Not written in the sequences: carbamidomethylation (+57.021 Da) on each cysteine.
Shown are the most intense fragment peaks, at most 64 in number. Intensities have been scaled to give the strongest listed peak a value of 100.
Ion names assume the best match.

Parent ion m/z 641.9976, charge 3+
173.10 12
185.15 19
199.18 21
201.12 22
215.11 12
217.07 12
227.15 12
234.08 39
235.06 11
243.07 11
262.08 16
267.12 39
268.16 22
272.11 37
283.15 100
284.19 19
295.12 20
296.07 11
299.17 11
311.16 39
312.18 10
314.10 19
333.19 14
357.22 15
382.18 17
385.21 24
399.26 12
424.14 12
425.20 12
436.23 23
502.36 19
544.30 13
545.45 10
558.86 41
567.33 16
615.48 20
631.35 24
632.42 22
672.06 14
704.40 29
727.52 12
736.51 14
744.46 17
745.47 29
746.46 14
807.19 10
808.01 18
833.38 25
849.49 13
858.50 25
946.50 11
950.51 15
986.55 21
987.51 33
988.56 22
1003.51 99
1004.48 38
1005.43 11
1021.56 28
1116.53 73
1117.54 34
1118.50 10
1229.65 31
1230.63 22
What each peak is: 185.15 -> y1+, 283.15 -> a2+, 299.17 -> y2+, 311.16 -> b2+, 382.18 -> b3+, 425.20 -> a4+, 436.23 -> y3+, 502.36 -> y8++, 558.86 -> y9++, 567.33 -> y4+, 615.48 -> y10++, 672.06 -> y11++, 704.40 -> y5+, 727.52 -> y12-H2O++, 736.51 -> y12++, 833.38 -> y6+, 946.50 -> y7+, 1003.51 -> y8+, 1004.48 -> y8+ isotope, 1116.53 -> y9+, 1117.54 -> y9+ isotope, 1229.65 -> y10+, 1230.63 -> y10+ isotope
Peptide matches:
1. FYAAEIILGLEHMHNR(+10) 99%
Modifications: a heavy SILAC label on R16; Elemental formula: C81[13C]6H132N20[15N]4O23S; Theoretical neutral mass: 1922.9701 Da; Precursor mass error: +0.5 ppm; From protein: Beta-adrenergic receptor kinase 1 (GRK2, P25098); Species: Homo sapiens; Neutral mass: 1922.971 Da

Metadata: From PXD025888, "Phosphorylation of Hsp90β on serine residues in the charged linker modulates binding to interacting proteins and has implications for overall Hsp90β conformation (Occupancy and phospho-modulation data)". In terms of species, the sample is from Homo sapiens. Instrument: Orbitrap Fusion. Low-resolution MS/MS; allow 0.5 m/z on fragment masses.